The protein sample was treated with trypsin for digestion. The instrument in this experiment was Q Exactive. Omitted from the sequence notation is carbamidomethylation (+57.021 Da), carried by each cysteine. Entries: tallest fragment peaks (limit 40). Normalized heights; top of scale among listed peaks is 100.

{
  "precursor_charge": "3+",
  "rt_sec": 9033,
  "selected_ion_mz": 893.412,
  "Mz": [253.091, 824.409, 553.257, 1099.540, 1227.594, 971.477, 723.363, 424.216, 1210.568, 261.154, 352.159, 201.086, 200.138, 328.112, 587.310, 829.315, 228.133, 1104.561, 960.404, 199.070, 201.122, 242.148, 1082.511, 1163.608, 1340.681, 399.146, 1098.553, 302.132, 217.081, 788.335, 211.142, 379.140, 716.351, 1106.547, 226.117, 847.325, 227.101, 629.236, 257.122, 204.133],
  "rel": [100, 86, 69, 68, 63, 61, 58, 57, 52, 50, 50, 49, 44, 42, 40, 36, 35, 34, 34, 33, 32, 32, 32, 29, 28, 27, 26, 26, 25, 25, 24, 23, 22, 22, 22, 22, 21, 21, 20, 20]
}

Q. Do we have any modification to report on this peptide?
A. No, none to report.

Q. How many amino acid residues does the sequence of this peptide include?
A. 23 residues.

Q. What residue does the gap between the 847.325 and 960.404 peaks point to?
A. The two peaks differ by 113.079; this matches leucine or isoleucine (L/I), residue mass 113.084.

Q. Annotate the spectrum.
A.
261.15: y2
424.22: y3
553.26: y4
723.36: y6
824.41: y7
971.48: y8
1099.54: y9
1227.59: y10
1340.68: y11
217.08: b2
847.33: b8
960.40: b9
1082.51: y9-NH3
1210.57: y10-NH3
199.07: b2-H2O
328.11: b3-H2O
399.15: b4-H2O
629.24: b6-H2O
829.32: b8-H2O
201.09: internal EA
242.15: internal IQ
257.12: internal QQ
302.13: internal AET
379.14: internal CAF

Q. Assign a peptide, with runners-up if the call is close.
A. ESEAETEALCAFIQQFTGIEYNK - 99%

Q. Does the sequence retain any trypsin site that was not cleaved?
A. No site was missed.

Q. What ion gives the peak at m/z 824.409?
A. Peak m/z 824.409 -> y7: the last 7 residues (TGIEYNK), charge 1+.